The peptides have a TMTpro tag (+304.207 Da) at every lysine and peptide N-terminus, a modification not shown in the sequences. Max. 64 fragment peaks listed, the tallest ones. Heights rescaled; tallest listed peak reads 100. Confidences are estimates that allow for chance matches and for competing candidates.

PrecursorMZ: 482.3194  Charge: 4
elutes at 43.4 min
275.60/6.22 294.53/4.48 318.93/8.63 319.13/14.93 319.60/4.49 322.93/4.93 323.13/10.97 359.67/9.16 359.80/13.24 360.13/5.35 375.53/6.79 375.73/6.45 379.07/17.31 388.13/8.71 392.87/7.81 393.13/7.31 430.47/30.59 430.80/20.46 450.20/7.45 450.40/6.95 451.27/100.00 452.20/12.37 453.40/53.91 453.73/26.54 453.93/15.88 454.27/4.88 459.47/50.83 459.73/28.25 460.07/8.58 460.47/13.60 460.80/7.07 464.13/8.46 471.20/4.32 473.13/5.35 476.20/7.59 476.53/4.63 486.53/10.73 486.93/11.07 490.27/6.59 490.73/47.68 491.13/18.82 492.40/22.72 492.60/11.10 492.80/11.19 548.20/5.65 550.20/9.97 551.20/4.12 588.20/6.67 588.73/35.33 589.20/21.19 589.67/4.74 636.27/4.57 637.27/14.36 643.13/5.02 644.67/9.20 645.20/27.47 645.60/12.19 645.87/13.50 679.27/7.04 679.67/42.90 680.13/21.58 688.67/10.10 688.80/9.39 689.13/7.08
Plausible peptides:
#1 SKGVPVISVK (fairly confident, 95%)
Precursor error: -0.5 ppm
Intensity explained: 24%
Cleavages seen: 5 of 9
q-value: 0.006
Residues whose order the peaks leave open: S1-V4, P5-V6
Peak identities: 451.27 [y1] | 550.20 [y2] | 490.73 [b4++] | 588.73 [b6++] | 645.60 [b7++] | 689.13 [b8++] | 452.20 [y1 iso1] | 551.20 [y2 iso1]

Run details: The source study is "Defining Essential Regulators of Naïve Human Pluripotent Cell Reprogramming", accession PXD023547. Sample: Homo sapiens. Experimental condition: material: pluripotent stem cell chromatin; extract: anti-PCGF3+5 chromatin immunoprecipitation (RIME). enzyme=trypsin. Acquisition details: instrument Orbitrap Fusion Lumos, fragmentation CID. Fragment m/z values are accurate only to about 0.5.